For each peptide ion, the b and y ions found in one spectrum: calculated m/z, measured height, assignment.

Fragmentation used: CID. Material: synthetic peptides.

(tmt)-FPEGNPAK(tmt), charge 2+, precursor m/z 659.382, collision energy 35
941.525 , 1000 <y7> / 377.239 , 460 <b1> / 942.488 , 420 <b7> / 544.366 , 350 <y3> / 603.334 , 220 <b3> / 715.430 , 220 <y5> / 774.398 , 200 <b5> / 376.276 , 130 <y1> /
471.266 , 90 <y7++> / 447.313 , 30 <y2> / 844.473 , 30 <y6> / 474.291 , 10 <b2> / 871.451 , 10 <b6>

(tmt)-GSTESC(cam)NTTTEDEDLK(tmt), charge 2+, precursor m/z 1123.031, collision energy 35
965.420 , 1000 <b7> / 1280.642 , 740 <y9> / 1078.547 , 230 <y7> / 1179.594 , 190 <y8> / 489.360 , 170 <y2> / 733.429 , 120 <y4> / 1066.467 , 90 <b8> / 1167.515 , 90 <b9> /
376.276 , 80 <y1> / 604.314 , 80 <b4> / 848.456 , 60 <y5> / 851.377 , 40 <b6> / 1869.786 , 40 <b15> / 1394.685 , 30 <y10> / 691.346 , 20 <b5> / 977.499 , 20 <y6> /
475.271 , 10 <b3> / 1512.632 , 10 <b12> / 1641.675 , 10 <b13>

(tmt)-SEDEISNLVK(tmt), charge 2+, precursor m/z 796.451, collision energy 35
561.272 , 1000 <b3> / 1031.630 , 770 <y7> / 690.314 , 530 <b4> / 376.276 , 500 <y1> / 1216.626 , 420 <b9> / 1117.557 , 370 <b8> / 789.503 , 320 <y5> / 475.344 , 260 <y2> /
902.587 , 250 <y6> / 1004.473 , 250 <b7> / 588.428 , 180 <y3> / 1146.657 , 180 <y8> / 702.471 , 170 <y4> / 803.398 , 170 <b5> / 446.245 , 160 <b2> / 890.430 , 120 <b6> /
317.202 , 90 <b1> / 1275.699 , 90 <y9> / 638.353 , 60 <y9++> / 573.832 , 20 <y8++>

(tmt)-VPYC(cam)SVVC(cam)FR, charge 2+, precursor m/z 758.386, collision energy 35
1187.534 , 1000 <y9> / 329.239 , 290 <b1> / 935.486 , 60 <b6> / 927.418 , 50 <y7> / 1034.554 , 50 <b7> / 767.387 , 40 <y6> / 594.270 , 30 <y9++> / 836.417 , 30 <b5> /
482.218 , 20 <y3> / 581.286 , 20 <y4> / 589.355 , 20 <b3> / 680.355 , 20 <y5> / 1090.481 , 20 <y8> / 1194.585 , 20 <b8> / 1341.653 , 20 <b9>

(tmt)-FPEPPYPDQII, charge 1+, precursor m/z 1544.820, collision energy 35
942.493 , 1000 <y8> / 1172.583 , 440 <b8> / 1168.589 , 280 <y10> / 960.503 , 240 <b6> / 1413.725 , 220 <b10> / 603.334 , 190 <b3> / 1300.641 , 100 <b9> / 585.324 , 30 <y5> /
748.388 , 20 <y6> / 845.440 , 20 <y7> / 700.387 , 10 <b4>

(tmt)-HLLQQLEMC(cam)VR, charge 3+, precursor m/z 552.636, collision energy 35
425.261 , 1000 <b5++> / 694.301 , 820 <y5> / 481.803 , 590 <b6++> / 593.397 , 590 <b3> / 565.258 , 420 <y4> / 807.385 , 370 <y6> / 361.232 , 350 <b4++> / 532.255 , 280 <y8++> /
721.456 , 250 <b4> / 480.313 , 240 <b2> / 935.444 , 180 <y7> / 434.218 , 160 <y3> / 468.225 , 140 <y7++> / 367.229 , 100 <b1> / 611.844 , 100 <b8++> / 283.133 , 90 <y4++> /
297.202 , 80 <b3++> / 849.514 , 80 <b5> / 741.394 , 70 <b10++> / 347.654 , 60 <y5++> / 691.860 , 60 <b9++> / 404.196 , 50 <y6++> / 546.324 , 50 <b7++> / 175.119 , 40 <y1> /
274.187 , 30 <y2> / 240.660 , 20 <b2++> / 588.797 , 20 <y9++> / 645.339 , 20 <y10++> / 1063.502 , 20 <y8> / 962.598 , 10 <b6>

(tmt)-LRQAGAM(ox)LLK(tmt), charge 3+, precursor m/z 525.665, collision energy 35
410.762 , 1000 <y5++> / 376.276 , 600 <y1> / 489.360 , 600 <y2> / 487.276 , 400 <b7++> / 602.444 , 400 <y3> / 543.818 , 200 <b8++> / 600.360 , 200 <b9++>

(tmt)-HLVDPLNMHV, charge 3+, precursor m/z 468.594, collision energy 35
347.708 , 1000 <b4++> / 710.365 , 520 <y6> / 355.686 , 390 <y6++> / 480.313 , 300 <b2> / 825.392 , 280 <y7> / 413.200 , 240 <y7++> / 694.409 , 240 <b4> / 367.229 , 210 <b1> /
579.382 , 160 <b3> / 290.194 , 140 <b3++> / 396.234 , 90 <b5++> / 509.798 , 90 <b7++> / 500.229 , 80 <y4> / 240.660 , 70 <b2++> / 575.318 , 60 <b8++> / 613.313 , 60 <y5> /
452.776 , 40 <b6++> / 255.145 , 30 <y2> / 307.160 , 20 <y5++> / 386.186 , 20 <y3> / 643.847 , 10 <b9++> / 791.461 , 10 <b5>

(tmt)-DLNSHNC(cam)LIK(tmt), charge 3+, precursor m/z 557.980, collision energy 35
535.748 , 1000 <b7++> / 489.360 , 970 <y2> / 376.276 , 830 <y1> / 455.733 , 830 <b6++> / 592.290 , 530 <b8++> / 602.444 , 500 <y3> / 762.474 , 420 <y4> / 648.832 , 310 <b9++> /
398.711 , 280 <b5++> / 876.517 , 270 <y5> / 659.356 , 250 <b4> / 796.415 , 240 <b5> / 507.292 , 100 <y6++> / 345.197 , 90 <b1> / 572.324 , 80 <b3> / 664.371 , 80 <y9++> /
438.762 , 40 <y5++> / 550.808 , 40 <y7++> / 910.458 , 30 <b6> / 381.741 , 20 <y4++> / 458.281 , 20 <b2>

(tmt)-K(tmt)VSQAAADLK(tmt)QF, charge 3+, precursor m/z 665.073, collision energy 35
615.366 , 1000 <b8++> / 486.816 , 390 <b5++> / 451.297 , 240 <b4++> / 522.334 , 240 <b6++> / 764.487 , 230 <y4> / 557.853 , 160 <b7++> / 879.514 , 140 <y5> / 950.551 , 130 <y6> /
651.403 , 120 <y3> / 387.268 , 80 <b3++> / 1021.588 , 80 <y7> / 850.537 , 70 <b10++> / 587.428 , 60 <b1> / 610.845 , 60 <y9++> / 343.752 , 50 <b2++> / 773.529 , 50 <b3> /
1092.625 , 50 <y8> / 294.145 , 40 <y2> / 671.908 , 40 <b9++> / 901.587 , 30 <b4> / 686.497 , 20 <b2> / 914.567 , 20 <b11++> / 972.624 , 20 <b5> / 1043.661 , 20 <b6> /
1114.698 , 20 <b7> / 1229.725 , 20 <b8> / 1307.716 , 20 <y10> / 546.816 , 10 <y8++> / 654.361 , 10 <y10++> / 1406.784 , 10 <y11>

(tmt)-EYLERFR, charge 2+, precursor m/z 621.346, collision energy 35
764.403 , 1000 <b4> / 478.288 , 628 <y3> / 359.213 , 486 <b1> / 883.478 , 457 <y6> / 322.187 , 314 <y2> / 442.243 , 286 <y6++> / 534.290 , 286 <b6++> / 1067.572 , 257 <b6> /
460.756 , 229 <b5++> / 522.276 , 171 <b2> / 635.360 , 171 <b3> / 607.331 , 143 <y4> / 920.504 , 143 <b5> / 720.415 , 86 <y5> / 360.711 , 29 <y5++>

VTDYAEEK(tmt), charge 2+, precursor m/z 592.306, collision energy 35
634.361 , 1000 <y3> / 376.276 , 760 <y1> / 505.318 , 750 <y2> / 705.398 , 590 <y4> / 550.251 , 520 <b5> / 679.293 , 350 <b6> / 808.336 , 310 <b7> / 479.214 , 280 <b4> /
492.248 , 210 <y6++> / 983.488 , 180 <y6> / 868.461 , 170 <y5> / 316.150 , 130 <b3> / 542.772 , 130 <y7++> / 201.123 , 60 <b2> / 434.734 , 60 <y5++> / 353.203 , 10 <y4++>

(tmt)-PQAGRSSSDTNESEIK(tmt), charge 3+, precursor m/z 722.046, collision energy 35
558.286 , 1000 <b9++> / 1049.568 , 330 <y7> / 838.390 , 280 <b14++> / 705.434 , 230 <y4> / 489.360 , 180 <y2> / 376.276 , 150 <y1> / 665.831 , 150 <b11++> / 894.932 , 100 <b15++> /
730.352 , 90 <b12++> / 618.402 , 70 <y3> / 773.868 , 70 <b13++> / 834.477 , 60 <y5> / 455.282 , 50 <b2> / 855.429 , 50 <y14++> / 526.319 , 40 <b3> / 819.910 , 40 <y13++> /
948.520 , 40 <y6> / 370.224 , 30 <b5++> / 583.340 , 30 <b4> / 1115.564 , 30 <b9> / 608.810 , 20 <b10++> / 713.349 , 20 <y11++> / 739.441 , 20 <b5> / 413.740 , 10 <b6++> /
500.772 , 10 <b8++> / 669.833 , 10 <y10++> / 791.400 , 10 <y12++> / 913.505 , 10 <b7> / 919.458 , 10 <y15++>